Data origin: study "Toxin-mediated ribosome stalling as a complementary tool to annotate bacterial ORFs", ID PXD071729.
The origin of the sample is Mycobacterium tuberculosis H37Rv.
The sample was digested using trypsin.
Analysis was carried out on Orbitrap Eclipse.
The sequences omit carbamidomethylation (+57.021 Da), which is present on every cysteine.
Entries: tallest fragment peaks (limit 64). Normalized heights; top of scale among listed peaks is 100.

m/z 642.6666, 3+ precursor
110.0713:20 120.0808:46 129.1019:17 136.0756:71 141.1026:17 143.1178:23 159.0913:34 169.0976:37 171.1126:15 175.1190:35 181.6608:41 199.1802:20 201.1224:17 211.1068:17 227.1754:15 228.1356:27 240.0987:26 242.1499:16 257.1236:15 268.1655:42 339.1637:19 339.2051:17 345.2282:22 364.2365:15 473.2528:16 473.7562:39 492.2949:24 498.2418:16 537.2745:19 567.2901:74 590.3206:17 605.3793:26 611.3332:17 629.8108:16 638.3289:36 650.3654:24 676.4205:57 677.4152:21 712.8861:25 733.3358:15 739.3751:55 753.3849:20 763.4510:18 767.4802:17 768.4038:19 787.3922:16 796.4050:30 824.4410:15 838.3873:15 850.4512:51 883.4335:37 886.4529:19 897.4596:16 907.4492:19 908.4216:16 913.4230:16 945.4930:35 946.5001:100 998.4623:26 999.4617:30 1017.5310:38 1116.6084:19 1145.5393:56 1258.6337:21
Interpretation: QQVAQILFDSGQLDAHR
Confidence: very strong
Other possibilities: nothing close
Calculated mass: 1924.9755 Da
Precursor error: +1.3 ppm
Share of listed intensity explained: 28%
Bond coverage: 10 of 16
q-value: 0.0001
From protein: 5'-methylthioadenosine/S-adenosylhomocysteine nucleosidase (mtnN, P9WJM3)
Protein positions: 28-44
Residues whose order the peaks leave open: V3-I6, D14-H16
Identified fragments:
* 175.1190 = y1 +R
* 498.2418 = y4 +DAH
* 611.3332 = y5 +L
* 739.3751 = y6 +Q
* 796.4050 = y7 +G
* 883.4335 = y8 +S
* 998.4623 = y9 +D
* 1145.5393 = y10 +F
* 629.8108 = y11^2 +L
* 257.1236 = b2 +QQ
* 240.0987 = b2-NH3
* 339.1637 = b3-NH3
* 537.2745 = b5-H2O
* 650.3654 = b6-H2O
* 763.4510 = b7-H2O
* 110.0713 = imm. H
* 120.0808 = imm. F
* 999.4617 = y9 M+1